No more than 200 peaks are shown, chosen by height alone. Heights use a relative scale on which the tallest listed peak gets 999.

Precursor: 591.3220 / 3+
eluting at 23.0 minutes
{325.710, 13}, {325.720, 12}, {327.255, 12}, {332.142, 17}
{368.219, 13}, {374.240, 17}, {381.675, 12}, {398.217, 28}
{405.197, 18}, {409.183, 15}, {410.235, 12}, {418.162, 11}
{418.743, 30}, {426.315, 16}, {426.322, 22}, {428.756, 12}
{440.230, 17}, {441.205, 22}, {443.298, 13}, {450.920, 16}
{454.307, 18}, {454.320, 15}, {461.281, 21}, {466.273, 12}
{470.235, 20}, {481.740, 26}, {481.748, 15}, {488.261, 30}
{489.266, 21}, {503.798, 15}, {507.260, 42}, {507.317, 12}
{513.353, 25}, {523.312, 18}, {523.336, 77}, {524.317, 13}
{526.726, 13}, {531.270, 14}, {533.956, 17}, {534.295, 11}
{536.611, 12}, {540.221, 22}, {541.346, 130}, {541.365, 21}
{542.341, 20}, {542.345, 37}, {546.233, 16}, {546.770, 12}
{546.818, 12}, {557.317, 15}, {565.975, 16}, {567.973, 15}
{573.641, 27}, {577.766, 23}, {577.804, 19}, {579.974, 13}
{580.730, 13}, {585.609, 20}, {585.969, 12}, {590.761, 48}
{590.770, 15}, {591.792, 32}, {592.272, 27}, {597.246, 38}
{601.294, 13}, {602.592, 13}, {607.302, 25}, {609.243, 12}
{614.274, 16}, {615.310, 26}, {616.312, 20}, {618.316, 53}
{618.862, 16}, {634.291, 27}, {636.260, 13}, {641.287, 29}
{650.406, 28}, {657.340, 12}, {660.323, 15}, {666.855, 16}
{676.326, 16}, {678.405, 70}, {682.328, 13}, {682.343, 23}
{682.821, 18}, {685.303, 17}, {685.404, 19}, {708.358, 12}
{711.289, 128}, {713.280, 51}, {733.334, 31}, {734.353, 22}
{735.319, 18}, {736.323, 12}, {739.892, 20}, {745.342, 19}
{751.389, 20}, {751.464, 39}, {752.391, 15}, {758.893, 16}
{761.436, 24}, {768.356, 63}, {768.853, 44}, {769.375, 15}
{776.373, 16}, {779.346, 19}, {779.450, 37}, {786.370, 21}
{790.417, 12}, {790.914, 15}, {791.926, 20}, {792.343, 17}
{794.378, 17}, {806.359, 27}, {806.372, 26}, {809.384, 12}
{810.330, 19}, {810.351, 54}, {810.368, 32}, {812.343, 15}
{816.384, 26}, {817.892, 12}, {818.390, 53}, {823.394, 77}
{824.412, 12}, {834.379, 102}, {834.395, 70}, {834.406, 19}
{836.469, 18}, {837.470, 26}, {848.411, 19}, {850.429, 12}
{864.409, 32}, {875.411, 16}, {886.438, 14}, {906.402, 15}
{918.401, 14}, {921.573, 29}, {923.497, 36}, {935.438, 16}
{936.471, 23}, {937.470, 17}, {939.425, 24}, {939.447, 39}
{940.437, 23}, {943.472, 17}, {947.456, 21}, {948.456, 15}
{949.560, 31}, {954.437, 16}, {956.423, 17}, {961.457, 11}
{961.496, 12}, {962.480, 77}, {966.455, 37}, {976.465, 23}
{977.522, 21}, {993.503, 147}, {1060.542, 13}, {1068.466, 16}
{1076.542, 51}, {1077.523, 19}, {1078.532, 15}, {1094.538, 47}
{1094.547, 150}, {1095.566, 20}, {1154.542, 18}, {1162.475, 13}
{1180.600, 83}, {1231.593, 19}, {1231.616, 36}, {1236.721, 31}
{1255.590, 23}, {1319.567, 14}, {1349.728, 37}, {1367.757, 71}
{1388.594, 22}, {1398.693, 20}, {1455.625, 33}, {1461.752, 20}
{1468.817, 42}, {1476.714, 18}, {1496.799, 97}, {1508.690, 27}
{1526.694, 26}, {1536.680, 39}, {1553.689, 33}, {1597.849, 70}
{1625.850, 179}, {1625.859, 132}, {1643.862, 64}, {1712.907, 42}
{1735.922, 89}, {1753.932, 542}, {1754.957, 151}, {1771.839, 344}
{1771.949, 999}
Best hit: RVVVSHTGIFRDEEK [99%]
Modified residues: none
Formula: C77H126N24O24
Calculated mass: 1770.9377 Da
Explained intensity: 35%
Bond coverage: 11 of 14
Protein match: Small ribosomal subunit protein bS1 (D1631_12990, A0A3M7L991)
Protein positions: 542-556
Organism: Chryseobacterium nematophagum
Peaks accounted for: precursor 1771.949 | b14 1625.850 | y9 1094.547 | y8 993.503 | b5 541.346 | b13 1496.799 | b5-H2O 523.336 | y6 823.394 | b12 1367.757 | y14-H2O 1597.849 | b6 678.405 | y9-H2O 1076.542 | b5 M+1 542.345 | b7 779.450 | y10 1231.616 | b9 949.560 | b8++ 418.743 | a6 650.406 | y6-NH3 806.372 | a5 513.353 | y10-H2O++ 607.302 | b7-H2O 761.436 | y7 936.471 | y8-NH3 976.465 | a4 426.322 | b13-H2O++ 739.892 | y9-NH3 1077.523 | y3 405.197 | b8 836.469 | y7 M+1 937.470 | y13++ 758.893 | y5 676.326 | b4 454.320 | y9-NH3 M+1 1078.532 | a3 327.255 | b9-H2O++ 466.273

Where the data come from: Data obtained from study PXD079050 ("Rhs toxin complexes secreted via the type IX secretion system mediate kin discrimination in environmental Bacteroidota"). The sample was taken from Chryseobacterium nematophagum. Sample details: material: culture supernatant (secreted proteins); time: overnight culture; extract: TCA precipitation. The proteins underwent trypsin digestion. What were the spectra measured on? timsTOF HT.